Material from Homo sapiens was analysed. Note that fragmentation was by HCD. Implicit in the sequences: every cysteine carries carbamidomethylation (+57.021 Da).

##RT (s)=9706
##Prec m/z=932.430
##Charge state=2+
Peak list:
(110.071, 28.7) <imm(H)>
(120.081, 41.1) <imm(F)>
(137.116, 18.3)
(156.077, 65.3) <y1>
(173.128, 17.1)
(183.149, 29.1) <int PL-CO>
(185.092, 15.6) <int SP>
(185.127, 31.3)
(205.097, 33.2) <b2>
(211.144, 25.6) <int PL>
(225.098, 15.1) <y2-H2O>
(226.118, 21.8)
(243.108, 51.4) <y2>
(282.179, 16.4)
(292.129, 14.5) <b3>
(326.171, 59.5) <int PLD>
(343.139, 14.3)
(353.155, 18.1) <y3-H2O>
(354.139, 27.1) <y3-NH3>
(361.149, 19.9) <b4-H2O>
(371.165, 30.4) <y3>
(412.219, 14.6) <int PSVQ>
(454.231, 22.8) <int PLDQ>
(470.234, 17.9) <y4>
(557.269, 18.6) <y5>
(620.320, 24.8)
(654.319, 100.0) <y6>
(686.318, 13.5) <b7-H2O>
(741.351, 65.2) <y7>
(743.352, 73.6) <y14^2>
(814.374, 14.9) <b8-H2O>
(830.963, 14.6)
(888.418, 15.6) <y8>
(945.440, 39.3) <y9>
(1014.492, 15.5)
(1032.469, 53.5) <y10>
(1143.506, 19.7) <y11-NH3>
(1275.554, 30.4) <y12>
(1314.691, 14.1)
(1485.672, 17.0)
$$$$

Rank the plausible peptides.
FGSSPLDQSGFSPSVQSH 99%

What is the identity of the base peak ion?
m/z 654.319 is due to y6, that is, the last 6 residues (PSVQSH), charge 1+.

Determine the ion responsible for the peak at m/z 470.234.
Peak m/z 470.234 -> y4: the last 4 residues (VQSH), charge 1+.